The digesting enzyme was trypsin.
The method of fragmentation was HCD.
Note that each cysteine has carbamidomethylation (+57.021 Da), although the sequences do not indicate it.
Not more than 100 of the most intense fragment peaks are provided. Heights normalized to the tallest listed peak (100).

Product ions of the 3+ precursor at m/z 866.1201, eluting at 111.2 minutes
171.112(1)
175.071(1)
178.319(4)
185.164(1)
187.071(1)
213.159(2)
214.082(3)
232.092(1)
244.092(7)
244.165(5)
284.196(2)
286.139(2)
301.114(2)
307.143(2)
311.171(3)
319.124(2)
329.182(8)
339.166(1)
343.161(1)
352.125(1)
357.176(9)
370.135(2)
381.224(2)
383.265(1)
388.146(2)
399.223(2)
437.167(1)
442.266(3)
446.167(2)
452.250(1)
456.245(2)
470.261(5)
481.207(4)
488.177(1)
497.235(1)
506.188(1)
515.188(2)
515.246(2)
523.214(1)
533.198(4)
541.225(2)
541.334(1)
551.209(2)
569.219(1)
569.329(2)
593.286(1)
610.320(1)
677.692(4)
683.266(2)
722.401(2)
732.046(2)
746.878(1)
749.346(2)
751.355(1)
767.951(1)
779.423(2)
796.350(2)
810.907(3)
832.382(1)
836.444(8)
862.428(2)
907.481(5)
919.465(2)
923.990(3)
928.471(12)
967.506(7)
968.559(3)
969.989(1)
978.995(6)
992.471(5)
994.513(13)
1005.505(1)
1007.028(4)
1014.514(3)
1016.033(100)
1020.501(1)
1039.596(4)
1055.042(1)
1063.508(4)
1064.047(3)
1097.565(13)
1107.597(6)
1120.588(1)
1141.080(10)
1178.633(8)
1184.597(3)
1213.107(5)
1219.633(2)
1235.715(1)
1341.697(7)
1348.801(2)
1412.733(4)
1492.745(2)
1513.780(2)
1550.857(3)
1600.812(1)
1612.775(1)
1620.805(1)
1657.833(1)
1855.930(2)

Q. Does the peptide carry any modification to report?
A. Negative.

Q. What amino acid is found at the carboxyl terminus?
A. K, lysine.

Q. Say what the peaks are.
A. 187.071 b2; 244.092 b3; 244.165 y2; 284.196 GLI internal; 286.139 DGL internal; 329.182 a4; 339.166 b4-H2O; 343.161 PTGS internal; 357.176 b4; 381.224 y3; 383.265 GLIV internal; 399.223 DGLI internal; 442.266 a5; 452.250 b5-H2O; 470.261 b5; 515.246 PTGSTA internal; 541.334 a6; 569.329 b6; 722.401 y6; 779.423 y7; 836.444 y8; 907.481 y9; 919.465 y19-H2O++; 928.471 y19++; 969.989 y20-H2O++; 978.995 y20++; 994.513 y10; 1005.505 y21-H2O++; 1014.514 y21++; 1055.042 y22-H2O++; 1064.047 y22++; 1107.597 y11; 1120.588 y23++; 1178.633 y12; 1341.697 y13; 1412.733 y14; 1513.780 y15; 1600.812 y16; 1657.833 y17; 1855.930 y19

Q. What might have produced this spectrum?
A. ADGLIVATPTGSTAYALSAGGPIMHPK
Match confidence: almost certain

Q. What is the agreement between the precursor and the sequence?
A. m/z calculated: 866.1195. Resulting error: +0.7 ppm.

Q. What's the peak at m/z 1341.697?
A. The ion at m/z 1341.697 is y13, corresponding to the last 13 residues (YALSAGGPIMHPK), charge 1+.